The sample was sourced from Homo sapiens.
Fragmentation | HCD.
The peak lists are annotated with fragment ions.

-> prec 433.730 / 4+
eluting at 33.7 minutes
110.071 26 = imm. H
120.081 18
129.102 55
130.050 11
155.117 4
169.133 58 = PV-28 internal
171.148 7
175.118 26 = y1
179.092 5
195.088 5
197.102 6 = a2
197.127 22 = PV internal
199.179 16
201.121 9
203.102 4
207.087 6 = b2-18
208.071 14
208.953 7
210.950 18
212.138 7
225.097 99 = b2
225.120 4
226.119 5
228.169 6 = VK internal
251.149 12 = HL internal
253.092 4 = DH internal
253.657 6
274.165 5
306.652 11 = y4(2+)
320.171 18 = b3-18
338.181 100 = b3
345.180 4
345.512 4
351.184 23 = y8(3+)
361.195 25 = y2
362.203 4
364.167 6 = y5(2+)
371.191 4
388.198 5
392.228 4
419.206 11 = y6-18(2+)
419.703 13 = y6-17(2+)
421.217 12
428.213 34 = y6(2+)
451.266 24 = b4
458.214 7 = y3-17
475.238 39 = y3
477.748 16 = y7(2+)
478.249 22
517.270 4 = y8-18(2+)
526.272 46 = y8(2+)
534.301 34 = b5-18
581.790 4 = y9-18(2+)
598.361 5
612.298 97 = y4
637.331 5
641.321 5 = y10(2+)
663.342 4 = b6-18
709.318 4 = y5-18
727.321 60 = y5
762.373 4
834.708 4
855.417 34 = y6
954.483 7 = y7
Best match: SHLLTEPVKDHNWR
Chance of being right: 90%
Mods: none
Calculated mass: 1730.8853 Da
Backbone bonds with an ion: 11 of 13
Protein match: Tripartite motif-containing protein 16 (TRIM16, O95361)
Taxon: Homo sapiens